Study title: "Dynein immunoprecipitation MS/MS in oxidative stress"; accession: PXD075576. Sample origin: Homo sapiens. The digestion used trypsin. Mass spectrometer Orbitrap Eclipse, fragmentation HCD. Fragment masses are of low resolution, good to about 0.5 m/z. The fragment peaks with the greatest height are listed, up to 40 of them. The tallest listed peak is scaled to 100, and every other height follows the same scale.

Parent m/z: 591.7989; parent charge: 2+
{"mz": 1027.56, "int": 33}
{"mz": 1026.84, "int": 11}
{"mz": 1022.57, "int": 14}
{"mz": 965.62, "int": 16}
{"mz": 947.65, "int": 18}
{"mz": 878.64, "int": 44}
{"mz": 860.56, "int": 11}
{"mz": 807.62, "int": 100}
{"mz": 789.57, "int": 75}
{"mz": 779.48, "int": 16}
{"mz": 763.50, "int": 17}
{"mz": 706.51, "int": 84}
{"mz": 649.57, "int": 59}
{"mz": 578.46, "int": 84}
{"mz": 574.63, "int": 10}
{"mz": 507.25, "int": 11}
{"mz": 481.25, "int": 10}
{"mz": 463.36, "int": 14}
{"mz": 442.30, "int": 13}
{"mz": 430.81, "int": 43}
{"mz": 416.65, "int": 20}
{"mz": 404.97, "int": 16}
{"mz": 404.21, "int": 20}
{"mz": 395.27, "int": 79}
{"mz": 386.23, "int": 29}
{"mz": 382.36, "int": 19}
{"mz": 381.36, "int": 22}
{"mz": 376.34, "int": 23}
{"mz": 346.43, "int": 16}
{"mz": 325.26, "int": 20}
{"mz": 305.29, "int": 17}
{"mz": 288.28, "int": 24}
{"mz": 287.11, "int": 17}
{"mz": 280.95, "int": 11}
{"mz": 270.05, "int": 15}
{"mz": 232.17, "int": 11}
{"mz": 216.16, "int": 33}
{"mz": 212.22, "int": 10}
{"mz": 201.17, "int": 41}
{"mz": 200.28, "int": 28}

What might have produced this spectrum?
* (tmtpro)-ASDAGTASQA	firm

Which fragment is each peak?
305.29: y3
463.36: b2
578.46: b3
649.57: b4
706.51: b5
878.64: b7
965.62: b8
200.28: y2-H2O
288.28: y3-NH3
789.57: b6-H2O
860.56: b7-H2O
947.65: b8-H2O
376.34: y4 or b1
807.62: y9 or b6